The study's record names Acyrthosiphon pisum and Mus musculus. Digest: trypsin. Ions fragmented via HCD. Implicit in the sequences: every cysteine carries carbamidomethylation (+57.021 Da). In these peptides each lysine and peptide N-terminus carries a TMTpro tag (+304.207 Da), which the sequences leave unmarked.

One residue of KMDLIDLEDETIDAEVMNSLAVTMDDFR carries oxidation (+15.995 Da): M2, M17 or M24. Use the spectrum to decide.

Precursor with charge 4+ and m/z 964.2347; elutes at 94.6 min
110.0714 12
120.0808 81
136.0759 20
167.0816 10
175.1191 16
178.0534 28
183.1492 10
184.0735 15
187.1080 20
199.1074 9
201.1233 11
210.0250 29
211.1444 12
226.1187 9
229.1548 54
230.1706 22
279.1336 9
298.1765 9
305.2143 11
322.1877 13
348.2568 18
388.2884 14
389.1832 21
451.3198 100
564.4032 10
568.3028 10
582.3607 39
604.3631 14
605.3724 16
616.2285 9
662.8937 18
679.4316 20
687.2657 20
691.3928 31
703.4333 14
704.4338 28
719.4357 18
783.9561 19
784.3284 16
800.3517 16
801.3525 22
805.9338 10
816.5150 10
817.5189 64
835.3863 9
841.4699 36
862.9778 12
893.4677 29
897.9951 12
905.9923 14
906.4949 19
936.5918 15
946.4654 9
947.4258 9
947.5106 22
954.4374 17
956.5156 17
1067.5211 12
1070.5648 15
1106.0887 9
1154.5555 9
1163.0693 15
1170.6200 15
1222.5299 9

When tested against y6 at 784.3284, y8 at 954.4374 and y9 at 1067.5211, the placement at M17 holds and the placement at M24 does not. What is seen for b7++ at 719.4357, b8++ at 783.9561 and b9++ at 841.4699 fits M17 and does not fit M2. The residue carrying it is M17: KMDLIDLEDETIDAEVM[Oxidation]NSLAVTMDDFR.

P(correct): 0.99
Annotation:
y1	175.12
y2	322.19
y6	784.33
y8	954.44
y9	1067.52
y10	1154.56
b6++	662.89
b7++	719.44
b8++	783.96
b9++	841.47
b10++	905.99
b11++	956.52
b13++	1070.56
b14++	1106.09
b15++	1170.62
b11-H2O++	947.51
F immonium	120.08
tag ion	305.21
b10++ 13C	906.49